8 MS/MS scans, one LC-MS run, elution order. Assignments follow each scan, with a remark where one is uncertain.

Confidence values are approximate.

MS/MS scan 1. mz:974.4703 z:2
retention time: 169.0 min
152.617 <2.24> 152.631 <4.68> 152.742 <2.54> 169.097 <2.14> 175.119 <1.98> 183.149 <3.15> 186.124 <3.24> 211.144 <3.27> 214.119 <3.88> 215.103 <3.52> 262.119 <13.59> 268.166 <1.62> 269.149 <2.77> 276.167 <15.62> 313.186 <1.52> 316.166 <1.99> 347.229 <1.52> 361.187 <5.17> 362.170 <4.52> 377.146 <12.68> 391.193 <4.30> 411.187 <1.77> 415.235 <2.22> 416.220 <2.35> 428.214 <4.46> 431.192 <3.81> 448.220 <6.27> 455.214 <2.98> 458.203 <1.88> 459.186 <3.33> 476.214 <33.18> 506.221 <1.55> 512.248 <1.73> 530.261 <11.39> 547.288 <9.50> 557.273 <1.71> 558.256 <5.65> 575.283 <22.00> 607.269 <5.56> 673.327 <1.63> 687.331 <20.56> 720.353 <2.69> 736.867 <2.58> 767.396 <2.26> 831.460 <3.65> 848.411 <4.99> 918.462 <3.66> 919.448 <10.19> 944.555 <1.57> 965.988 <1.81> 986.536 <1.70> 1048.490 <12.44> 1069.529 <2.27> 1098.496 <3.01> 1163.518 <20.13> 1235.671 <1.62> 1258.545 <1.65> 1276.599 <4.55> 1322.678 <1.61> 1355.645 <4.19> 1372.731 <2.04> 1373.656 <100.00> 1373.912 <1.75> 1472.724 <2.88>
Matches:
* VDFNVPLN(+0.98)EAGAITDDTR | high
Chemical formula: C83H130N22O32
Monoisotopic mass: 1946.9222 Da
Share of listed intensity explained: 82%
Order not shown by the fragments: V1-D2, G11-A12
Peak assignments: y1 at 175.119; int PL-CO at 183.149; int NV-CO at 186.124; int PL at 211.144; int NV at 214.119; b2 at 215.103; int FN at 262.119; y2 at 276.167; int AGAI at 313.186; int FNV at 361.187; b3 at 362.170; int DFN at 377.146; y3 at 391.193; a4 at 448.220; int PLN(+0.98)E at 455.214; b4-H2O at 458.203; b4-NH3 at 459.186; b4 at 476.214; y4 at 506.221; a5 at 547.288; b5-H2O at 557.273; b5-NH3 at 558.256; b5 at 575.283; y5 at 607.269; y13++ at 687.331; y6 at 720.353; y14++ at 736.867; y8 at 848.411; y9 at 919.448; y10 at 1048.490; y11 at 1163.518; y12 at 1276.599; y13-H2O at 1355.645; y13 at 1373.656; y14 at 1472.724

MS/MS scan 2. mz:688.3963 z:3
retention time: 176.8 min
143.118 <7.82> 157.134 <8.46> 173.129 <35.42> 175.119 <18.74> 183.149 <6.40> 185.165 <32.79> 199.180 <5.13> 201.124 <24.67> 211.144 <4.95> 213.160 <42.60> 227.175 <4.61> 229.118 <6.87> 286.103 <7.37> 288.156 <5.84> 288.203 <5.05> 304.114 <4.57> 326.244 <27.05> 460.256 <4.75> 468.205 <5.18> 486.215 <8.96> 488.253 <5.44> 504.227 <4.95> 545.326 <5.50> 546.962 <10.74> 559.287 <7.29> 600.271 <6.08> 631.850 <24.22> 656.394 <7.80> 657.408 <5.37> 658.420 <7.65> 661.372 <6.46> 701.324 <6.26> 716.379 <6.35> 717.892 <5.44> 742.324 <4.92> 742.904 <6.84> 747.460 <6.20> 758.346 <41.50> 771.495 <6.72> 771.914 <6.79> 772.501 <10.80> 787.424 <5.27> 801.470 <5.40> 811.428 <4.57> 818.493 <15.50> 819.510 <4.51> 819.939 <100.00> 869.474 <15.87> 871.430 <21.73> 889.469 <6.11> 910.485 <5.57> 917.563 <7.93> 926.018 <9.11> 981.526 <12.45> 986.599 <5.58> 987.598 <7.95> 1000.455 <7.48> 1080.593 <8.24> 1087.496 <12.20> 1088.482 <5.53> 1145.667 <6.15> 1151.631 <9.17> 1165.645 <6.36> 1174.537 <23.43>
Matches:
* VIIVPGYGLAVAQAQH(+57.02)TLR | medium
Peak assignments: y1 at 175.119; a2 at 185.165; b2 at 213.160; y2 at 288.203; b3 at 326.244; int PGYGL at 488.253; int PGYGLA at 559.287; y12++ at 661.372; y13++ at 742.904; y15-NH3++ at 811.428; y15++ at 819.939; y16++ at 869.474; y7 at 910.485; y17++ at 926.018; y8 at 981.526; y9 at 1080.593; y10 at 1151.631

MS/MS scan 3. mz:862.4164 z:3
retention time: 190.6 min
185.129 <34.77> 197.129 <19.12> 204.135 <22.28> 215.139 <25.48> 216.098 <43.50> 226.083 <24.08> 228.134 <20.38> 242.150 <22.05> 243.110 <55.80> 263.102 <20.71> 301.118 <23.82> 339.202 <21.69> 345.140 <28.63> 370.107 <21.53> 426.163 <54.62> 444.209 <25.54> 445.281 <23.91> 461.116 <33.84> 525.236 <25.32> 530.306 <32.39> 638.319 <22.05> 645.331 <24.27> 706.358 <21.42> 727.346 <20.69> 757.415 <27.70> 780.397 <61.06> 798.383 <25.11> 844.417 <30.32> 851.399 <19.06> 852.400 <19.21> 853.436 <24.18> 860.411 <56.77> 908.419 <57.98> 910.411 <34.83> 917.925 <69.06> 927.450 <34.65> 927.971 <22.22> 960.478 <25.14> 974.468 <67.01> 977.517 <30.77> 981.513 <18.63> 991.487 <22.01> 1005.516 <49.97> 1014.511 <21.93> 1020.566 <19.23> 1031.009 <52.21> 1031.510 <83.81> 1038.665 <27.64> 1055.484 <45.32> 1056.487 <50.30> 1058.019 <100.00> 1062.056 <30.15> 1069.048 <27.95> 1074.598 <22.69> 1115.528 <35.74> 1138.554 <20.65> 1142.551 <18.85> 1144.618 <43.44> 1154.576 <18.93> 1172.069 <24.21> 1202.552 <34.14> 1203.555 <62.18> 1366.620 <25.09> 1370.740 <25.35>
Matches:
* FDYVLIDC(+57.02)PAGIEDGFKN(+0.98)AAAAAR | fairly high
Chemical formula: C115H173N29O37S
Monoisotopic mass: 2584.2268 Da
Share of listed intensity explained: 33%
Order not shown by the fragments: F1-D2, P9-D14, G15-K17, A19-R24
Peak assignments: int AGI at 242.150; b2 at 263.102; int PAGI at 339.202; b3 at 426.163; b4 at 525.236; y6 at 530.306; b5 at 638.319; y7 at 645.331; y16++ at 780.397; y17-H2O++ at 851.399; y17++ at 860.411; y18++ at 917.925; y19++ at 974.468; y10 at 977.517; y20++ at 1031.009; y20++ isotope at 1031.510; b19-NH3++ at 1055.484

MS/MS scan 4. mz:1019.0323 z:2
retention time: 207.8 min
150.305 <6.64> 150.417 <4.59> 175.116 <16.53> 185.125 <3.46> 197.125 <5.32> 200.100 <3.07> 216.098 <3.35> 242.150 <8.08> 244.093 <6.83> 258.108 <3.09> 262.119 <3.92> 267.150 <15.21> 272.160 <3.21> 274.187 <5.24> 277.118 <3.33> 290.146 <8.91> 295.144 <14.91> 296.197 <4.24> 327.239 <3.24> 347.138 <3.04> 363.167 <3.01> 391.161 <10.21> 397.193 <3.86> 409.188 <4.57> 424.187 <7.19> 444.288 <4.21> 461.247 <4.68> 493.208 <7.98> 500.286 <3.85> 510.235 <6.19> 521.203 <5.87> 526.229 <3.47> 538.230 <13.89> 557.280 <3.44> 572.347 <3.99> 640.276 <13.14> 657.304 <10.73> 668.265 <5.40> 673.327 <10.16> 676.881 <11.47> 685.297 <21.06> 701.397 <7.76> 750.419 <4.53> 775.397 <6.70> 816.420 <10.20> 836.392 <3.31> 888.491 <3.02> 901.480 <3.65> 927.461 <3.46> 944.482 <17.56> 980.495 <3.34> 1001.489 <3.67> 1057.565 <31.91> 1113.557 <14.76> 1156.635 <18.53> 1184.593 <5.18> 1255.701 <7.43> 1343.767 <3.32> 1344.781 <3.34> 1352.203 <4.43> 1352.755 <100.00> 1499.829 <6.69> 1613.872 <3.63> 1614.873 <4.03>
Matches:
* FFENFPVVLQDEQGIVR | high
Chemical formula: C95H141N23O27
Monoisotopic mass: 2036.0367 Da
Share of listed intensity explained: 73%
Cleavage: one end was not made by the enzyme
Order not shown by the fragments: G14-I15
Peak assignments: y1 at 175.116; int EN-CO at 216.098; int LQ at 242.150; int EN at 244.093; int EQ at 258.108; int NF at 262.119; a2 at 267.150; y2 at 274.187; int FE at 277.118; b2 at 295.144; int PVV at 296.197; int FEN at 391.161; b3 at 424.187; y4 at 444.288; a4 at 510.235; b4-NH3 at 521.203; b4 at 538.230; y5 at 572.347; a5 at 657.304; b5-NH3 at 668.265; y12++ at 676.881; b5 at 685.297; y6 at 701.397; y13++ at 750.419; y7 at 816.420; y8-NH3 at 927.461; y8 at 944.482; b8 at 980.495; y9 at 1057.565; y10 at 1156.635; y11 at 1255.701; y12 at 1352.755; y13 at 1499.829; y14 at 1613.872; y14 isotope at 1614.873

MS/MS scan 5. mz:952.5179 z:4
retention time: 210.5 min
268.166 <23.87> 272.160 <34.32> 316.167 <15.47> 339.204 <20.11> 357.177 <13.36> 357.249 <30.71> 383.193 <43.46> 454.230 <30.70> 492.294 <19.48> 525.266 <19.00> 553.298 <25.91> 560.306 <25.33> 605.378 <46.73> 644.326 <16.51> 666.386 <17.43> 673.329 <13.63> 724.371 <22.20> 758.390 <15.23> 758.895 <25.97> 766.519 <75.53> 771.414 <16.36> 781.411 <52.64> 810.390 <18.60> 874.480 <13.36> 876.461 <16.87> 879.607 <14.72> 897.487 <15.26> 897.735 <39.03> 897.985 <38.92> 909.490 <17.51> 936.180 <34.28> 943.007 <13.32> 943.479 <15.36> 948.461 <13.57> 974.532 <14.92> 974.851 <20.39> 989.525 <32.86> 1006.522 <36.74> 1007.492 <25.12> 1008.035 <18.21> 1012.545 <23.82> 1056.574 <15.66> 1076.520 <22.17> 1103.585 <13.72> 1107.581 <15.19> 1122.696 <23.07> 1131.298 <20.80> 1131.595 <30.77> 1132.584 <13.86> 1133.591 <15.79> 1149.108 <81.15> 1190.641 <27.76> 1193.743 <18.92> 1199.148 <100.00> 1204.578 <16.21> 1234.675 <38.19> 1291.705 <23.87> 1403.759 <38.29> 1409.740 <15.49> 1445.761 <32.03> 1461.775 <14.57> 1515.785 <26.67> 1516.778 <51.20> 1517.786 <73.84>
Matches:
* AFPVADAVLDPQLAPASKPEFGDFQAN(+0.98)GALPLAKPLK isolated at M+2 | medium
Peak assignments: int PVA at 268.166; b3 at 316.167; int PQL at 339.204; int VADA at 357.177; y3 at 357.249; int PVAD at 383.193; int LDPQ at 454.230; int PVADAV at 553.298; y7 at 766.519; b8 at 771.414; y8 at 879.607; y35++++ at 897.487; y35++++ isotope at 897.735; y35++++ 2nd isotope at 897.985; y27+++ at 936.180; y28+++ at 974.532; y11 at 1122.696; y23-NH3++ at 1190.641; y12 at 1193.743; y23++ at 1199.148; y24++ at 1234.675; y27++ at 1403.759; y29++ at 1517.786

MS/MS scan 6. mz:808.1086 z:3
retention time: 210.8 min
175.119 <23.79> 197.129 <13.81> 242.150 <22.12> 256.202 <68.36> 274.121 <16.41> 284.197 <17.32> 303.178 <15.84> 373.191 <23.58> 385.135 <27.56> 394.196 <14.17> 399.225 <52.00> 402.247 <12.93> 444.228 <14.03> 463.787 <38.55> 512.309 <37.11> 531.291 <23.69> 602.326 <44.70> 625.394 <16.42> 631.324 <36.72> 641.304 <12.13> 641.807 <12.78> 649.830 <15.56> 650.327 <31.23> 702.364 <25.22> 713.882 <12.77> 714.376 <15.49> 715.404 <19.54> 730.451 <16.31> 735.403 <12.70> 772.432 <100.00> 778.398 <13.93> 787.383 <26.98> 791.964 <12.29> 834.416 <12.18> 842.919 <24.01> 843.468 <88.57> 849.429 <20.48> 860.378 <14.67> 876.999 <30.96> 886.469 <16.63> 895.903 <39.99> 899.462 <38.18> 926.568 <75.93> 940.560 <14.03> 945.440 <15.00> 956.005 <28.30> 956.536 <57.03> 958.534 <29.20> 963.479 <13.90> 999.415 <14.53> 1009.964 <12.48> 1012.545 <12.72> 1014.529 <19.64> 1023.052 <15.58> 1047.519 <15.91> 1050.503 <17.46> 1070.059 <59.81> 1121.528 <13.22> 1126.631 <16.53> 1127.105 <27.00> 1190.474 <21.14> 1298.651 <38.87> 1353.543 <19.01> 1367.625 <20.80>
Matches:
* (+57.02)-LLDLLLEEKPDSIVHFAEQR | low
Peak assignments: y1 at 175.119; a2 at 256.202; b2 at 284.197; y2 at 303.178; y6++ at 394.196; b3 at 399.225; b4 at 512.309; b5 at 625.394; y11++ at 649.830; y5 at 650.327; y12++ at 713.882; y13++ at 778.398; y6 at 787.383; y14++ at 842.919; y15++ at 899.462; y16++ at 956.005; y17++ at 1012.545; y18++ at 1070.059; y11 at 1298.651

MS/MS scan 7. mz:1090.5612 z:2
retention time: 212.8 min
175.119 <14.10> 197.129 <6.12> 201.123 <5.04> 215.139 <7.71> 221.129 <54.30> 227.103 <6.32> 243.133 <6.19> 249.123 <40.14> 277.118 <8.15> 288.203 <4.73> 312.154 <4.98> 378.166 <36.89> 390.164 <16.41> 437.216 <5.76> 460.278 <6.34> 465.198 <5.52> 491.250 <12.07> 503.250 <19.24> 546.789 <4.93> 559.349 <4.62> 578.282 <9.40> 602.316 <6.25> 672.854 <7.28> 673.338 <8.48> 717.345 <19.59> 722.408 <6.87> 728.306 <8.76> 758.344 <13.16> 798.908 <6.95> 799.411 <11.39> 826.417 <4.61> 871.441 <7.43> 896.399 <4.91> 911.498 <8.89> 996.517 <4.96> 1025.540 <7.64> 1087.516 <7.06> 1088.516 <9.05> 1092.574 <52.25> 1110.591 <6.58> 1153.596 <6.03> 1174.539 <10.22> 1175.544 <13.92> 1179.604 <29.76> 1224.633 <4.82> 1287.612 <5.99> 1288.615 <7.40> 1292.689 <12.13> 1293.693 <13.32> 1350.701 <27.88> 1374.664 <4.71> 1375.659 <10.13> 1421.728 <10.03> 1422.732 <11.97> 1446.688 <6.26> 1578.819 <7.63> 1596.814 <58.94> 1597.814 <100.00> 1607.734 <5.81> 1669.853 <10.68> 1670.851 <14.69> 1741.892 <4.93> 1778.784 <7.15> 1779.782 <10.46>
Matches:
* (+26.02)-AEYLVDLPDINPSPVDLQR | fairly high
Monoisotopic mass: 2179.1161 Da
Share of listed intensity explained: 15%
Order not shown by the fragments: A1-E2, P8-I10, P12-Q18
Peak assignments: y1 at 175.119; b2 at 227.103; b3 at 390.164; b4 at 503.250; b5 at 602.316; b6 at 717.345; y8 at 911.498; y9 at 1025.540; y12 at 1350.701; y14 at 1578.819

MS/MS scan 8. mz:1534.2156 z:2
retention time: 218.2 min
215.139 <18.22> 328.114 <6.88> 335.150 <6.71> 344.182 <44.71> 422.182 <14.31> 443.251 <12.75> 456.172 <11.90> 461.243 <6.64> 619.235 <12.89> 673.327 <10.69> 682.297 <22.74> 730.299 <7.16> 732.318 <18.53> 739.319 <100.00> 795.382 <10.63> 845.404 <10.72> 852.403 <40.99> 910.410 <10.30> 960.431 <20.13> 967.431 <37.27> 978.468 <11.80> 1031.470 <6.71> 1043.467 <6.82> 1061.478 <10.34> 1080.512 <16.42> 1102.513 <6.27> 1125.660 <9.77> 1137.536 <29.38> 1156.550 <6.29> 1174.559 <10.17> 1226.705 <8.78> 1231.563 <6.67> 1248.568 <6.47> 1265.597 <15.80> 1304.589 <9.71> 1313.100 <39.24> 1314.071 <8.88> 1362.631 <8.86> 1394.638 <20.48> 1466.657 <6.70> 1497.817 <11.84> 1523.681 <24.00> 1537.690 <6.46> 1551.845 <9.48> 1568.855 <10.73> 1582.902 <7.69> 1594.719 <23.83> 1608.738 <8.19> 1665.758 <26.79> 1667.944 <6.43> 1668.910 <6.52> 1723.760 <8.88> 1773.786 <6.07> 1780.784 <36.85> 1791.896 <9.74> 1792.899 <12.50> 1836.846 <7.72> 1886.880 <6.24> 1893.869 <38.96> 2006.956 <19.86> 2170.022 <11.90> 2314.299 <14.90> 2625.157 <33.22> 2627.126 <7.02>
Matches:
* TIEVPDDQYILDAAEEQGID(+57.02)LPYSC(+57.02)R | low
Peak assignments: b2 at 215.139; int PDD at 328.114; y2 at 335.150; b3 at 344.182; y3 at 422.182; b4 at 443.251; int PDDQ at 456.172; int LPYS at 461.243; int PDDQY at 619.235; y5 at 682.297; int PDDQYI at 732.318; y6 at 795.382; y7 at 967.431; b9-H2O at 1043.467; b9 at 1061.478; y8 at 1080.512; y9 at 1137.536; b10-H2O at 1156.550; b10 at 1174.559; y10-NH3 at 1248.568; y10 at 1265.597; y22-NH3++ at 1304.589; y22++ at 1313.100; y23++ at 1362.631; y11 at 1394.638; y12 at 1523.681; y13 at 1594.719; y14 at 1665.758; y15 at 1780.784; y16 at 1893.869; y17 at 2006.956; y18 at 2170.022

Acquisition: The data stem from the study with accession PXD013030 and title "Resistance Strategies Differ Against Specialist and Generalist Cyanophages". Sample conditions: organism: Synechococcus; treatment: cyanophage infection. Enzymatic digestion was performed using trypsin. The peptide ions were fragmented by HCD; the mass spectrometer was Q Exactive.